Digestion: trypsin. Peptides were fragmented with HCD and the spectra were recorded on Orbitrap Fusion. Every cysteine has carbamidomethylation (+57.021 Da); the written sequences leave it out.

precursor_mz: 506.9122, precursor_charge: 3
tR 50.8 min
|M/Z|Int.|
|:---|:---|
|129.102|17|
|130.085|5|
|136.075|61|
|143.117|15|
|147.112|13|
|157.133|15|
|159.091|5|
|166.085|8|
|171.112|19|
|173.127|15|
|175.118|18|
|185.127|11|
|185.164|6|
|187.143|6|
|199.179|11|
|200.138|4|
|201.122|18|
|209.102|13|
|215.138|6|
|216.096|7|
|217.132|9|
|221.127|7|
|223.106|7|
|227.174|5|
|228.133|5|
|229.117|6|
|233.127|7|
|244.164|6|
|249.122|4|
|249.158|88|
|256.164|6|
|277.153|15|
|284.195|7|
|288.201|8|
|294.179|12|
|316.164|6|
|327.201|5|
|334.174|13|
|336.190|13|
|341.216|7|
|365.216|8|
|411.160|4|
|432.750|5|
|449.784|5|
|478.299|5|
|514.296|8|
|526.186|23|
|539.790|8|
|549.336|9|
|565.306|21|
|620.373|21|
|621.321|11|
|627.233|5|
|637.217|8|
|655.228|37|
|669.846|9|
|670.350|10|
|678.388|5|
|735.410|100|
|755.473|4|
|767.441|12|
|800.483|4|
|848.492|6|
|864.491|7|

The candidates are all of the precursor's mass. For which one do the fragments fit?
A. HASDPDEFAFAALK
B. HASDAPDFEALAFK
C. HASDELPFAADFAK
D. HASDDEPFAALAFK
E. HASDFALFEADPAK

Option D: HASDDEPFAALAFK. Matched b and y ions: 6 for A, 8 for B, 4 for C, 13 for D and 3 for E.

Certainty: 99%
Identified fragments: 655.23 b6, 526.19 b5, 620.37 y6, 129.10 y1-H2O, 277.15 y2-NH3, 209.10 b2, 147.11 y1, 294.18 y2, 767.44 y7, 549.34 y5, 637.22 b6-H2O, 365.22 y3, 864.49 y8, 256.16 int AAL, 316.16 int PFA, 478.30 y4, 432.75 y8 2+, 130.09 y1-NH3, 327.20 int AALA, 627.23 a6, 411.16 b4